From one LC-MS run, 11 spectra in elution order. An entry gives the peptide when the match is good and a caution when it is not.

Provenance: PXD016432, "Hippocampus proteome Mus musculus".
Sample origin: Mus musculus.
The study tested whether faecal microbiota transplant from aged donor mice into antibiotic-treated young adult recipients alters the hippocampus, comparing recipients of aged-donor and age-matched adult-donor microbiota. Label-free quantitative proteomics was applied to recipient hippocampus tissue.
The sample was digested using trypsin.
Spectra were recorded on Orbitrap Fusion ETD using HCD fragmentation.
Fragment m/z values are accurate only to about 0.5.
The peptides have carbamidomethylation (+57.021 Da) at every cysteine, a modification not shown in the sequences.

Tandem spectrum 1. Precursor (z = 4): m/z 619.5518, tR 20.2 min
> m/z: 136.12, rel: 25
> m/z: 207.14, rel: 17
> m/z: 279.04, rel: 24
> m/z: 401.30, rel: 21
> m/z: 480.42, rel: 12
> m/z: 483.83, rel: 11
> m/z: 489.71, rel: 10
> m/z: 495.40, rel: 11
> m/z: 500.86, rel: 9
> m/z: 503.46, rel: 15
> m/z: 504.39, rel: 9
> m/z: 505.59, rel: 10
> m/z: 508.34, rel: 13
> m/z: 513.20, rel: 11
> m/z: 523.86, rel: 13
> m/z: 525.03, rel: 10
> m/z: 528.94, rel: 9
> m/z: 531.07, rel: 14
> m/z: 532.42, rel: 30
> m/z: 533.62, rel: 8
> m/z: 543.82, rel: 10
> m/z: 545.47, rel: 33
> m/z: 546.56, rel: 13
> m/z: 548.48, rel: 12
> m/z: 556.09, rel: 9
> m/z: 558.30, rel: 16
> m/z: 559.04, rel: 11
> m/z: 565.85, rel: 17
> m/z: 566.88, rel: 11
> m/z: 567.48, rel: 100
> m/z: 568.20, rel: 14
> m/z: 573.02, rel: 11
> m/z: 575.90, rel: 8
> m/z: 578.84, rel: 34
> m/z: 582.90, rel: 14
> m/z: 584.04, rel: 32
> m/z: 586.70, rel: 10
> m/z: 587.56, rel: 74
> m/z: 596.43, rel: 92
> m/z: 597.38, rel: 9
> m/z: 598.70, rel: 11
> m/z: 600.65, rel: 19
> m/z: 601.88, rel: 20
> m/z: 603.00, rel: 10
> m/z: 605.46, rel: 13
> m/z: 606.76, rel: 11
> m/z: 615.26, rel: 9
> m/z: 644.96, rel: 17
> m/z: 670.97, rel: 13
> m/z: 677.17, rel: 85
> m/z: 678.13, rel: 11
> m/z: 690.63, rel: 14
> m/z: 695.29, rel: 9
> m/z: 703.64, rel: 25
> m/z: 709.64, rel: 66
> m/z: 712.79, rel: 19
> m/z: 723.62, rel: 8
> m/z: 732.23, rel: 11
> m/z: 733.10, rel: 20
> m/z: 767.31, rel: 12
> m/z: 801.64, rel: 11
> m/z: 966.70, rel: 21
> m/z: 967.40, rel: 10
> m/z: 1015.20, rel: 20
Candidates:
  YDAPPPTLHHHSPHSPHSPHAR, confident
From protein: SH3 and multiple ankyrin repeat domains protein 1 (Shank1, D3YZU1); Order taken from the database: Y1-D2, P6-T7, L8-H11, S12-H17, P19-R22
Ions assigned: imm(Y) = 136.12, b2 = 279.04, y4 = 480.42, y5 = 567.48, y15 3+ = 578.84, y11-H2O 2+ = 596.43, y11 2+ = 605.46, precursor-H2O 4+ = 615.26, y18 3+ or b12 2+ = 677.17, y19 3+ = 709.64, y17 2+ = 966.70, y18 2+ = 1015.20

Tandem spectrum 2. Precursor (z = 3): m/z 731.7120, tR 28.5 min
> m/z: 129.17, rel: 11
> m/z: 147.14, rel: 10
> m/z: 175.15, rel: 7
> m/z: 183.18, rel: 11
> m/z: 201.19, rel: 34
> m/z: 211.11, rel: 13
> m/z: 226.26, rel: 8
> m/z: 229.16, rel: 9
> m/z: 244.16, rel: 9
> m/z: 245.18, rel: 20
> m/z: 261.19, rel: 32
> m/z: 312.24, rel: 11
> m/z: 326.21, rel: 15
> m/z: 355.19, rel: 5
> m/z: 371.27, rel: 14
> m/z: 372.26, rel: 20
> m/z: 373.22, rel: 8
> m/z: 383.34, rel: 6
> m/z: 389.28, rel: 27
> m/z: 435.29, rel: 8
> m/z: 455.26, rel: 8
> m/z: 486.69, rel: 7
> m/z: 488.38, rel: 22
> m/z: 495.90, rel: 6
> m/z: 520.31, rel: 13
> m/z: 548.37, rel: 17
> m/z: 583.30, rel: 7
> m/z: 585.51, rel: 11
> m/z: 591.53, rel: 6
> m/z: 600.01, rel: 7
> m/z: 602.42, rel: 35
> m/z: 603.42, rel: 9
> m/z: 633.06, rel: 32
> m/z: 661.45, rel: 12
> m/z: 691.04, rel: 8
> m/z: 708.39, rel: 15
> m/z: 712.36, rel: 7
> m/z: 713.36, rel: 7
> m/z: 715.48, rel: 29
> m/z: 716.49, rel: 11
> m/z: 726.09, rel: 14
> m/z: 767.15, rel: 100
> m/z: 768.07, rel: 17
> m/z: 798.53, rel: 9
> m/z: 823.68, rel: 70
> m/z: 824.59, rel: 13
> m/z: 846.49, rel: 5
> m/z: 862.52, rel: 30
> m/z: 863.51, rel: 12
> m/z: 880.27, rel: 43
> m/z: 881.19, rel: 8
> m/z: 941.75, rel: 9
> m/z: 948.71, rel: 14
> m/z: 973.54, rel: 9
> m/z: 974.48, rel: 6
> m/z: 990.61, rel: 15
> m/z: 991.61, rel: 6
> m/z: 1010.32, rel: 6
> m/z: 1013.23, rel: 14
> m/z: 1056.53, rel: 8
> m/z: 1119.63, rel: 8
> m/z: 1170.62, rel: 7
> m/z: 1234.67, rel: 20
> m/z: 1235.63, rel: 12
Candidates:
  APEHIIPQPTQTDRAPEHR, confident
From protein: Microtubule-associated protein 1A (Map1a, Q9QYR6); Order taken from the database: P7-D13, R14-E17
Ions assigned: y1 = 175.15, y2 = 312.24, y6 2+ = 383.34, b4 = 435.29, y4-H2O or a5 = 520.31, b5 = 548.37, y16 3+ = 633.06, b6 = 661.45, y18 3+ = 708.39, precursor-H2O 3+ = 726.09, y13 2+ = 767.15, y14 2+ = 823.68, y7-H2O = 862.52, y7-H2O 13C = 863.51, y7 or y15 2+ = 880.27, b17 2+ = 941.75, y16 2+ = 948.71, b18 2+ = 1010.32, y17 2+ = 1013.23

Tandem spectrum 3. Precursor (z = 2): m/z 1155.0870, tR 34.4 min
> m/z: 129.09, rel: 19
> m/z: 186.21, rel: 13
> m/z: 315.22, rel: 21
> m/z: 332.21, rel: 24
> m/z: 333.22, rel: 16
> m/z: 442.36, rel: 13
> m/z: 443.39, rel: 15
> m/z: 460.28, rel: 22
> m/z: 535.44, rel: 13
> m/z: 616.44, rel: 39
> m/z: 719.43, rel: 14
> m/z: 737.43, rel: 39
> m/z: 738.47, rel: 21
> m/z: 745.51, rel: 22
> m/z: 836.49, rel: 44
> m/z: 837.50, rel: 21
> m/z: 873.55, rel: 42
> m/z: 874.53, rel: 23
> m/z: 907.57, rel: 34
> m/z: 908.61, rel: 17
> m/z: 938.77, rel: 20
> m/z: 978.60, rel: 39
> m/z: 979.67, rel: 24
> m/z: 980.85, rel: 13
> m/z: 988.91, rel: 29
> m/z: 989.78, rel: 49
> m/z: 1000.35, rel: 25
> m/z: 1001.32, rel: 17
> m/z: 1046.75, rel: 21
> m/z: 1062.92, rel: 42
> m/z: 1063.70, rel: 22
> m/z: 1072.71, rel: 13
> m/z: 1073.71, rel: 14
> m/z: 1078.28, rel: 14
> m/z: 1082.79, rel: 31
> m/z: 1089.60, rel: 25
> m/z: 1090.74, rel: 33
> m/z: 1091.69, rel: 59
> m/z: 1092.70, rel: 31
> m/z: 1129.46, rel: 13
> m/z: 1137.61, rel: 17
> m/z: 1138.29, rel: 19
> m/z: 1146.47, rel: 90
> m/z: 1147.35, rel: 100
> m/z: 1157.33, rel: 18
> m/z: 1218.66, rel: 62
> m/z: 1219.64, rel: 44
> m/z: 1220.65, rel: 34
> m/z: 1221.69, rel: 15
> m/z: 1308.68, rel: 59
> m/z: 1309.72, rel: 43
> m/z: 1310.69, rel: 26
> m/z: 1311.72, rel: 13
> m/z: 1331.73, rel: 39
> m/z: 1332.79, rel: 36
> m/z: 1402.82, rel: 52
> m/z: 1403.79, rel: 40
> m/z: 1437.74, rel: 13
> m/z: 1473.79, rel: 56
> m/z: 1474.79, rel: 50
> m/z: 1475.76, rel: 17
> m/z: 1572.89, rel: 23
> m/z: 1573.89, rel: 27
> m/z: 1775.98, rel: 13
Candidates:
  GKFTTSDVAAIETDKEGVQNAK, confident
From protein: Hexokinase-1 (Hk1, P17710); Order taken from the database: G1-K2, S6-D7, T13-D14, G17-V18, A21-K22
Ions assigned: y1-H2O = 129.09, b2 = 186.21, b3-H2O or y3-NH3 = 315.22, y3 = 332.21, b3 = 333.22, y4-H2O = 442.36, y4-NH3 = 443.39, y4 = 460.28, b5 = 535.44, y6 = 616.44, b7-H2O = 719.43, b7 = 737.43, b7 13C = 738.47, y7 = 745.51, b8 = 836.49, b8 13C = 837.50, y8 = 873.55, y8 13C = 874.53, b9 = 907.57, b9 13C = 908.61, y18 2+ = 938.77, b10 = 978.60, b10 13C = 979.67, b20 2+ = 1046.75, y20 2+ = 1062.92, y10 = 1089.60, b11 = 1091.69, b11 13C = 1092.70, precursor-H2O 2+ = 1146.47, y11 = 1218.66, y11 13C = 1219.64, y12 = 1331.73, y12 13C = 1332.79, y13 = 1402.82, y13 13C = 1403.79, y14 = 1473.79, y14 13C = 1474.79, y15 = 1572.89, y15 13C = 1573.89

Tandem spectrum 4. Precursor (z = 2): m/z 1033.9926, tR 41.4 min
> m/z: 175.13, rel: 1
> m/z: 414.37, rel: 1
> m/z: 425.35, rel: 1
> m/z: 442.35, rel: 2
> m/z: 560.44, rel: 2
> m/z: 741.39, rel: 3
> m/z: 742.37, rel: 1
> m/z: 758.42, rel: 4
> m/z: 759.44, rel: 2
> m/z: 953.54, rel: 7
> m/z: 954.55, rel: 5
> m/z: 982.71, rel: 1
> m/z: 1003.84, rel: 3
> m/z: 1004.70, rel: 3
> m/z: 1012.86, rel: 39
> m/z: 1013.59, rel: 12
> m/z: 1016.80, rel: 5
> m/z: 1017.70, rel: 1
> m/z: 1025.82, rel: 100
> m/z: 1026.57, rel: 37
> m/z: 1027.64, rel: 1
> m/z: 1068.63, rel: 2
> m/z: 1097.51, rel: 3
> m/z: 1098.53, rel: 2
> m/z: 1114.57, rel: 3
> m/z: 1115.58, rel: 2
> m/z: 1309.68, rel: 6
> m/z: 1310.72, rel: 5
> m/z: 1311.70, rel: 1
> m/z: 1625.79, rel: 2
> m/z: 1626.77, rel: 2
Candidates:
  ELAQAEDELDEAHNQARK, possible
Ions assigned: b4-NH3 = 425.35, b4 = 442.35, y8 = 953.54, y8 13C = 954.55, b10-NH3 = 1097.51, b10-NH3 13C = 1098.53, b10 = 1114.57, b10 13C = 1115.58

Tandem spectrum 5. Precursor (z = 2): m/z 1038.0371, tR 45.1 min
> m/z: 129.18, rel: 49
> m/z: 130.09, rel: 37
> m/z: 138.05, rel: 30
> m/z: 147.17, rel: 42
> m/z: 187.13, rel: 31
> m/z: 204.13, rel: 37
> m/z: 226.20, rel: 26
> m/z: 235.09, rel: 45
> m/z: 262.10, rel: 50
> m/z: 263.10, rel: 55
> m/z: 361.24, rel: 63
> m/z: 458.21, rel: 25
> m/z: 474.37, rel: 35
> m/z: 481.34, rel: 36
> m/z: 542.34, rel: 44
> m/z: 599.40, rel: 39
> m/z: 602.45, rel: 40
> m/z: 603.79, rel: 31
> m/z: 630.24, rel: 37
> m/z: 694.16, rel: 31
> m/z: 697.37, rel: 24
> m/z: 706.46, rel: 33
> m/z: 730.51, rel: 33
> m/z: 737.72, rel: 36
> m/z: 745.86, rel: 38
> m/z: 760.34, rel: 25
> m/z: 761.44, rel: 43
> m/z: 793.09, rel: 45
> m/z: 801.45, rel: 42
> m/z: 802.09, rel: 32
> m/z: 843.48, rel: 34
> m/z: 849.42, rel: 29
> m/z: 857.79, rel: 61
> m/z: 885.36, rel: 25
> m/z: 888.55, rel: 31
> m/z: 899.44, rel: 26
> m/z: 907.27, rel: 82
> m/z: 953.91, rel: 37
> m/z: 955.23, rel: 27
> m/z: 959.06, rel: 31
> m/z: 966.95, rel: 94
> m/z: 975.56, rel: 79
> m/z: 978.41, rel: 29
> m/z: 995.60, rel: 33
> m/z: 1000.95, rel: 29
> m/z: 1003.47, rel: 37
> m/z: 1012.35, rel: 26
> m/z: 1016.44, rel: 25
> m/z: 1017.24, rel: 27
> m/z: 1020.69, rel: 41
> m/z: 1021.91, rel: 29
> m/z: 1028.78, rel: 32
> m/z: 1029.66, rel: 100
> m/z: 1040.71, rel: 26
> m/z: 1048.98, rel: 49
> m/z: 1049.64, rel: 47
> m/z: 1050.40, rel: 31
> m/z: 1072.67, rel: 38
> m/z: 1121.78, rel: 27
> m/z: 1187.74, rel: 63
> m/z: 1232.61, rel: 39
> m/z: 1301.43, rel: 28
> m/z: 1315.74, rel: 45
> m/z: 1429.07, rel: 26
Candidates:
  MMVGNNLKDTQLQQIVDK, confident
From protein: Calcineurin subunit B type 1 (Ppp3r1, Q63810); Order taken from the database: V3-L7, T10-Q11
Ions assigned: y1-H2O = 129.18, y1 = 147.17, a2 = 235.09, y2 = 262.10, b2 = 263.10, y3 = 361.24, y4 = 474.37, y5 = 602.45, b6-NH3 = 630.24, y6 = 730.51, b7 = 760.34, b14 2+ = 801.45, y7 = 843.48, b8 = 888.55, y16 2+ = 907.27, b9 = 1003.47, precursor-H2O 2+ = 1028.78, y9 = 1072.67, y10 = 1187.74, b11 = 1232.61, y11 = 1315.74

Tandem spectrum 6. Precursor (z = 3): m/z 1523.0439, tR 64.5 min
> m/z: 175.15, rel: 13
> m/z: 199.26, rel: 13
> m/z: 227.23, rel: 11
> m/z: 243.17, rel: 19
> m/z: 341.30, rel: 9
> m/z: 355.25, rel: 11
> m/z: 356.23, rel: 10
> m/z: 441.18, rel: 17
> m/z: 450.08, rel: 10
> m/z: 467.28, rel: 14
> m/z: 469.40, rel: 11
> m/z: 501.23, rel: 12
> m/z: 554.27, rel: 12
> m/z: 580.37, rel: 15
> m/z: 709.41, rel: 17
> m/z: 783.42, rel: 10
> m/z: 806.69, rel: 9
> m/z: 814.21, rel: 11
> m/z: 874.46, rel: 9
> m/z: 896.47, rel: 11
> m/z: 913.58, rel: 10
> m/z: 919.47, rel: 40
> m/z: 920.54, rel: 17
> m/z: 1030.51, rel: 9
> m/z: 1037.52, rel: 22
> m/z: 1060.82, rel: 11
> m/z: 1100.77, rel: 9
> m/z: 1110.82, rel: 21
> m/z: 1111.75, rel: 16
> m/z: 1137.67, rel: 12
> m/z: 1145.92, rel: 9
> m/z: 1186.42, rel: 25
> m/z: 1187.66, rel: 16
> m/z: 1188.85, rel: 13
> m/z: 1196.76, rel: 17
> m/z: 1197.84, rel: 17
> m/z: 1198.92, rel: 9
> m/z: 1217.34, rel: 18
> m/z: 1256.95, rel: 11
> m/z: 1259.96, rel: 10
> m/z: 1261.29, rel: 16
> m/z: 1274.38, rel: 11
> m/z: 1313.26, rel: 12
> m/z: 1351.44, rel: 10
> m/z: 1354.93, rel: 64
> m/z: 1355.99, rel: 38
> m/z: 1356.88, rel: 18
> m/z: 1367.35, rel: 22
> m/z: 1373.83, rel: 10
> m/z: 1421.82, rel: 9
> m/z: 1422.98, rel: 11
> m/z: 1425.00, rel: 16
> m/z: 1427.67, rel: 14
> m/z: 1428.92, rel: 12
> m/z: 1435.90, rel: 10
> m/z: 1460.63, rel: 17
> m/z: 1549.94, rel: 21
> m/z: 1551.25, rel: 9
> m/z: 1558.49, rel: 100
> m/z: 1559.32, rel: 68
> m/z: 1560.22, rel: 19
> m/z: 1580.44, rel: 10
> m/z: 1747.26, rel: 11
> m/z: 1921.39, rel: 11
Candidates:
  LLNQEEGEYYNVPVADADNCSLLQKFEACNYPLELYER, confident
From protein: Protein kinase C gamma type (Prkcg, P63318); Order taken from the database: E5-E8, Y9-V12, P13-V14, D16-D18, C20-E27, A28-C29, N30-Y31, P32-L33, Y36-E37
Ions assigned: y1 = 175.15, a2 = 199.26, b2 = 227.23, b3 = 341.30, y3 = 467.28, b4 = 469.40, y4 = 580.37, y5 = 709.41, b8-NH3 = 896.47, b8 = 913.58, y7 = 919.47, y7 13C = 920.54, y9 = 1196.76, y19 2+ = 1217.34, y20 2+ = 1274.38, y22 2+ or y34 3+ = 1367.35, y23 2+ = 1425.00, y11 = 1427.67, y24 2+ = 1460.63, y26 2+ = 1558.49

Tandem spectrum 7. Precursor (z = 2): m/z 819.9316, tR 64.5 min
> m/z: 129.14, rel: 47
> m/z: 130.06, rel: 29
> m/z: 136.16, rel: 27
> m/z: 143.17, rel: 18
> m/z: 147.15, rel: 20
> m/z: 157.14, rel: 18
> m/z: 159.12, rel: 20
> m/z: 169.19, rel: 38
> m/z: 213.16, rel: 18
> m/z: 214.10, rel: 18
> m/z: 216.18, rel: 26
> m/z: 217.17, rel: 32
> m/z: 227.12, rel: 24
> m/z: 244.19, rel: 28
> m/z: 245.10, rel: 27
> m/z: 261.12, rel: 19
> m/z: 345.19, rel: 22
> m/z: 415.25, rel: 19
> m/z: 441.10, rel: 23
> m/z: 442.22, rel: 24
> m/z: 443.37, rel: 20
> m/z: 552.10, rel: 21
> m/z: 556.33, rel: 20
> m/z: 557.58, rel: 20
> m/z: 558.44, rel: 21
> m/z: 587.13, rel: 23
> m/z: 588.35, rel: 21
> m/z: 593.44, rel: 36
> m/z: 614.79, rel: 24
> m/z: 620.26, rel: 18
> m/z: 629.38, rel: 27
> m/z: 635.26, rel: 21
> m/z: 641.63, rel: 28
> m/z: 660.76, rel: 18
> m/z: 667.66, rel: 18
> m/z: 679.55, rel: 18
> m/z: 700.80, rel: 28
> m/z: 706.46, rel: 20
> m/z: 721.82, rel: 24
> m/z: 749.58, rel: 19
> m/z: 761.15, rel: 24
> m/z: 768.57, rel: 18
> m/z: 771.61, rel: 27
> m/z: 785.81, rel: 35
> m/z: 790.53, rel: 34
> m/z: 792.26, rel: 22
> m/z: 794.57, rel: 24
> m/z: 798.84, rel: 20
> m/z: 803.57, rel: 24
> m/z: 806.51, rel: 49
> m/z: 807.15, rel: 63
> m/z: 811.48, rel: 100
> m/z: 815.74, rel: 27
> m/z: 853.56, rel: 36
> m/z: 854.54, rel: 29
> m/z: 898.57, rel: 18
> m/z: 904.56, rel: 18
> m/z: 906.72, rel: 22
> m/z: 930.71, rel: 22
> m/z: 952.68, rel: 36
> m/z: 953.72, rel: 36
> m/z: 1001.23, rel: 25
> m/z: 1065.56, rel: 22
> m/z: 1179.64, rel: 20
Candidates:
  LMNTNLVFIMVESK, confident
From protein: Voltage-dependent calcium channel subunit alpha-2/delta-1 (Cacna2d1, O08532); Order taken from the database: L1-T4, M10-S13
Ions assigned: y1-H2O = 129.14, y1 = 147.15, y2-H2O = 216.18, a2 = 217.17, b2-H2O = 227.12, y3-H2O = 345.19, b4-H2O = 442.22, b5-H2O = 556.33, y5 = 593.44, y6 = 706.46, b7-H2O = 768.57, y7 = 853.56, y8 = 952.68, y9 = 1065.56, y10 = 1179.64

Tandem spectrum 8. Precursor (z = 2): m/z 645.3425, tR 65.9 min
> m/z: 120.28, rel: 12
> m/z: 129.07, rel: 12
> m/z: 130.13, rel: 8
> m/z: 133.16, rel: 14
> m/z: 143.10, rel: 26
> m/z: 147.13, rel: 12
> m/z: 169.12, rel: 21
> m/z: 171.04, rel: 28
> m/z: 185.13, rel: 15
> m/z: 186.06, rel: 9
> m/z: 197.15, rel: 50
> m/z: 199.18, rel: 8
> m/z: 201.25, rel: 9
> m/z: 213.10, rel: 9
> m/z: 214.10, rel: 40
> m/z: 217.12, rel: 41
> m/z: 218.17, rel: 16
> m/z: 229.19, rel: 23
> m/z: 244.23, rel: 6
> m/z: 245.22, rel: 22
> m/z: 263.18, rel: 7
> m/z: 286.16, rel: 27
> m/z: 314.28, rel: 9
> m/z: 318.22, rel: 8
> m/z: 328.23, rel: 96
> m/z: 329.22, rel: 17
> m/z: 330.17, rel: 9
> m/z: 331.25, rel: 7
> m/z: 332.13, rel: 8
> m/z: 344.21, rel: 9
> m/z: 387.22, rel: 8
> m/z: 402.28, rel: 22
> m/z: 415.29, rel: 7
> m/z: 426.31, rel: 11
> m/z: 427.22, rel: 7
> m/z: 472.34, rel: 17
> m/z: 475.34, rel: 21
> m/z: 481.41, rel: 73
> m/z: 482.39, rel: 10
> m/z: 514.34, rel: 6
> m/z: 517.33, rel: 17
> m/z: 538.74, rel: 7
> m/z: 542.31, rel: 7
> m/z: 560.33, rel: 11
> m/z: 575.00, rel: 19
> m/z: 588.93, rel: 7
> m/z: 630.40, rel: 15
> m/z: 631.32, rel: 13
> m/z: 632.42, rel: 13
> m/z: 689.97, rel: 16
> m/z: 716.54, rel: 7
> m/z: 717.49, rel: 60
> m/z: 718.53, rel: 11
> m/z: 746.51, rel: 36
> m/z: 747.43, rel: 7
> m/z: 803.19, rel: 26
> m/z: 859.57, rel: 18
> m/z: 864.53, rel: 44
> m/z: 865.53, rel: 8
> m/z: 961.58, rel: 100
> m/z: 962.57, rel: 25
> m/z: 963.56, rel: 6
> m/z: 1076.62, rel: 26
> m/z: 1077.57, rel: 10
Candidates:
  LVNVSSM[+15.9949]GGTVPL, confident
From protein: Estradiol 17-beta-dehydrogenase 2 (Hsd17b2, P51658); Order taken from the database: L1-V2, N3-V4, S5-T10, P12-L13
Ions assigned: a2 = 185.13, b2 = 213.10, y2 = 229.19, y3 = 328.23, b4 = 426.31, y9 = 864.53, y9 13C = 865.53

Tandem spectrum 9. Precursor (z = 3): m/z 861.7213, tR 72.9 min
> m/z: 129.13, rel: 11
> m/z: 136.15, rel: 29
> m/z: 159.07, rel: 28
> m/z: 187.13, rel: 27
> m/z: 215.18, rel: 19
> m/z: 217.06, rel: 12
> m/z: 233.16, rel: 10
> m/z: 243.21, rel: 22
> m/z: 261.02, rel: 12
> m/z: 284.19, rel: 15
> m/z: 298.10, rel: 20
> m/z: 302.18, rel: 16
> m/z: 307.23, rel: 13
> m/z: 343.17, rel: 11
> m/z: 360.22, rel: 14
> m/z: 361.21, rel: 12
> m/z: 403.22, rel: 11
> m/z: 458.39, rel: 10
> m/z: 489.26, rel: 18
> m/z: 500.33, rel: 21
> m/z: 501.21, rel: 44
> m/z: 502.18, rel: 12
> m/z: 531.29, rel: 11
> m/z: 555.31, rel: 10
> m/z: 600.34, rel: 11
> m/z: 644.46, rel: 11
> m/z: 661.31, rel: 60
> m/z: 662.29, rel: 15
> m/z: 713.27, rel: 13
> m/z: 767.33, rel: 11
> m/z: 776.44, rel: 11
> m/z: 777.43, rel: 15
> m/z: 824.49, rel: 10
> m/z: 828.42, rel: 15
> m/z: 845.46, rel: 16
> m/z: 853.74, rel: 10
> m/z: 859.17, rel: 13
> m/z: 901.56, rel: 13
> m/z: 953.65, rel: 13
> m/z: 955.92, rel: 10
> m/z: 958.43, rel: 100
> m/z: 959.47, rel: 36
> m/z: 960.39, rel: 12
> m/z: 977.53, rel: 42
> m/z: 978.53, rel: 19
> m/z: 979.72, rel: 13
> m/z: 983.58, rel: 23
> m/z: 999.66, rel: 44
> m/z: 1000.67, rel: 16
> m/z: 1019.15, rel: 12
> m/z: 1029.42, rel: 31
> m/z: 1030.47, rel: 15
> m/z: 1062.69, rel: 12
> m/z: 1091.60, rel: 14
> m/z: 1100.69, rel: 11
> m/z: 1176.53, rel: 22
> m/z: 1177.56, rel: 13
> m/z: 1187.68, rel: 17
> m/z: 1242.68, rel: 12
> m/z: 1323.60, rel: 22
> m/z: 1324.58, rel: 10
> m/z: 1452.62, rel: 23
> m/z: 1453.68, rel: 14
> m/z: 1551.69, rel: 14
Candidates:
  EGGNFLDITDTGDSVAASNSSDPSAR, possible
Ions assigned: a2 = 159.07, b2 = 187.13, y7 2+ = 360.22, b6-H2O = 600.34, b8-H2O = 828.42, y20 2+ = 983.58, y11 or b10 = 1062.69

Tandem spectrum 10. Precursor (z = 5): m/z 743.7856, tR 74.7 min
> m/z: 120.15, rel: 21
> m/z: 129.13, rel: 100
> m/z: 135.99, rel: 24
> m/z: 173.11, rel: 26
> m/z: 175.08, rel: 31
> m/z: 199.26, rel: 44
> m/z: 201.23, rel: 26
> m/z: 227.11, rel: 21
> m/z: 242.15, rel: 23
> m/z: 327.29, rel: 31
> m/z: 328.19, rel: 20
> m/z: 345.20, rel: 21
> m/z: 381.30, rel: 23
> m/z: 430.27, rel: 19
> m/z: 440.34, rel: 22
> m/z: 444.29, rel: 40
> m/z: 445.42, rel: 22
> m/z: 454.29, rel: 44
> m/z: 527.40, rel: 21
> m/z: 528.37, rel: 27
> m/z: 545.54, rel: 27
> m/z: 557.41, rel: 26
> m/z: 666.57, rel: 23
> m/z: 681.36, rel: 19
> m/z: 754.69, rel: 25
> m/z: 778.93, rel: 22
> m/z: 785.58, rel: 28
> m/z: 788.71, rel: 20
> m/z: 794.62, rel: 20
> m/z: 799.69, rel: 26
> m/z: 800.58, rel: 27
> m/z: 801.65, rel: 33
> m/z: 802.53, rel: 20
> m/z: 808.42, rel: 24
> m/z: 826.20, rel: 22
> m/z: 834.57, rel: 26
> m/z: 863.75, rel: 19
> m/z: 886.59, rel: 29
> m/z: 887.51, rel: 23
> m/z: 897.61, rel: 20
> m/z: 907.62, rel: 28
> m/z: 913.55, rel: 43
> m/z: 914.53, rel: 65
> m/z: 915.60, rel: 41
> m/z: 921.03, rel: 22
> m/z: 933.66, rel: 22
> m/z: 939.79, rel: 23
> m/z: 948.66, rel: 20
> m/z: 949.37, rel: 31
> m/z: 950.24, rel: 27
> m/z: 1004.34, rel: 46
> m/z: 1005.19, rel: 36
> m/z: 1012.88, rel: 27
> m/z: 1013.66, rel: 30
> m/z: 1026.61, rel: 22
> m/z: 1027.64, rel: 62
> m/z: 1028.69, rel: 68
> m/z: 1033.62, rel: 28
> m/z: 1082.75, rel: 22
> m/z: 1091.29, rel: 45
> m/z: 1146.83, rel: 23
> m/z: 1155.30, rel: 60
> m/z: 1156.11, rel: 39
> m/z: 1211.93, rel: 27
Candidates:
  LLKPPGSDVLCILGAGVQAYSHYEIFTEQFSFK, confident
From protein: Ketimine reductase mu-crystallin (Crym, O54983); Order taken from the database: L1-V9, L10-L13, G14-A15, G16-Q18, Y20-S21, H22-E24, E28-Q29, S31-K33
Ions assigned: imm(F) = 120.15, y1-H2O = 129.13, imm(Y) = 135.99, a2 = 199.26, b2 or b4 2+ = 227.11, a3 = 327.29, y3 = 381.30, b9 2+ = 454.29, y4 = 528.37, y6 = 785.58, y12 2+ = 788.71, y7 = 886.59, b9 = 907.62, y14 2+ = 913.55, y15 2+ = 949.37, y8 = 1033.62, y18 2+ = 1091.29, y9 = 1146.83, y20 2+ = 1155.30, y21 2+ or b23-H2O 2+ = 1211.93

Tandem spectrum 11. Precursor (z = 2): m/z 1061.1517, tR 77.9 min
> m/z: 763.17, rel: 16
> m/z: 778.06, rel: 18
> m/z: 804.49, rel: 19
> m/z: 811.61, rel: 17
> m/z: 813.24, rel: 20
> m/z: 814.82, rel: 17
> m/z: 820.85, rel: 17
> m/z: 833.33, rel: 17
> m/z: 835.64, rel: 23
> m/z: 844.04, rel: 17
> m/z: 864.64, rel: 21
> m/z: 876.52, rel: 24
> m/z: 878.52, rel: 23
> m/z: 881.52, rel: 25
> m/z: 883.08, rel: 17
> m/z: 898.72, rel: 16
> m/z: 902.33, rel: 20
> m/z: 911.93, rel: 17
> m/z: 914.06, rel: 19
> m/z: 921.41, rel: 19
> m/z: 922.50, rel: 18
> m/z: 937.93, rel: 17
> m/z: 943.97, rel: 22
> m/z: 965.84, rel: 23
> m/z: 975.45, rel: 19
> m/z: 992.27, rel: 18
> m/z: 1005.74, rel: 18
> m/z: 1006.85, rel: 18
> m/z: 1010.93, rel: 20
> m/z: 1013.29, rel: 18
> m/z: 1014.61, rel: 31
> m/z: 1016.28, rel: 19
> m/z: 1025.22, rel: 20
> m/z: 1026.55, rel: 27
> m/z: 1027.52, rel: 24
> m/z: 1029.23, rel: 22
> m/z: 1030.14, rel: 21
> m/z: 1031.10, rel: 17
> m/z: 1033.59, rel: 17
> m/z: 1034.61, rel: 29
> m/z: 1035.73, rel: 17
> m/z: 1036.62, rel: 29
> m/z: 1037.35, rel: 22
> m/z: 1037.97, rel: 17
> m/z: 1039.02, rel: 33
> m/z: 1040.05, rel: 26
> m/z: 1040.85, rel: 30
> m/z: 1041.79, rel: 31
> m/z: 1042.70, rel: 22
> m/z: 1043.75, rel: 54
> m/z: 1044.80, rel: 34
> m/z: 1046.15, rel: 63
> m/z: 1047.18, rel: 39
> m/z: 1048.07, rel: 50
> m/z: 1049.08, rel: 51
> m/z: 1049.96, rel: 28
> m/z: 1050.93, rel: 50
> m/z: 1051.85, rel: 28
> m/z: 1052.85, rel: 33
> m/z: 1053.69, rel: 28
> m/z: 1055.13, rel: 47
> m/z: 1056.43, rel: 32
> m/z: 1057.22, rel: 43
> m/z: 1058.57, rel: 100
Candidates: not identified